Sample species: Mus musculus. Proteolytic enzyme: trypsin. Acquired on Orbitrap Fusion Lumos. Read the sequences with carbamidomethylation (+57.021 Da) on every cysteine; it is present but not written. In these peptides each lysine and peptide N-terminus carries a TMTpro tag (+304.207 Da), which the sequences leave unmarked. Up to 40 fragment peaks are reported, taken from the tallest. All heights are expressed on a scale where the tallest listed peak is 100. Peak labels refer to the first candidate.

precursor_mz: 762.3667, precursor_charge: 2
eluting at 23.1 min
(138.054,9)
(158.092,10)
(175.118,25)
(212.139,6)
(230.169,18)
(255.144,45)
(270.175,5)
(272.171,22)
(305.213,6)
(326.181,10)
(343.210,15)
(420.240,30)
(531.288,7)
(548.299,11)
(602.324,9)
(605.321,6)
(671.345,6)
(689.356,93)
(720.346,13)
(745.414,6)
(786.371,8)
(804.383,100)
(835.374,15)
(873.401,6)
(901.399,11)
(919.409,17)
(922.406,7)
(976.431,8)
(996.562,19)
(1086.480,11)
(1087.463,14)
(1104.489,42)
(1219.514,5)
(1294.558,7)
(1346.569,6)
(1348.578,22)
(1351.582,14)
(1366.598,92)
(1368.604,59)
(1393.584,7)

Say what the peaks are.
175.118: y1; 272.171: y2; 343.210: y3; 531.288: y5; 602.324: y6; 689.356: y7; 804.383: y8; 919.409: y9; 976.431: y10; 1104.489: y11; 420.240: b1; 548.299: b2; 605.321: b3; 720.346: b4; 835.374: b5; 922.406: b6; 158.092: y1-NH3; 255.144: y2-NH3; 326.181: y3-NH3; 671.345: y7-H2O; 786.371: y8-H2O; 901.399: y9-H2O; 1086.480: y11-H2O; 1087.463: y11-NH3; 305.213: whole tag

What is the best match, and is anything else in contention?
DQGN(deam)DSASTAPR 0.99

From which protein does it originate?
Oxidation resistance protein 1 (Oxr1, Q4KMM3), residues 318 to 329.

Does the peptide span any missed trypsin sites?
Missed cleavages: none.

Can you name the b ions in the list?
b1, b2, b3, b4, b5 and b6.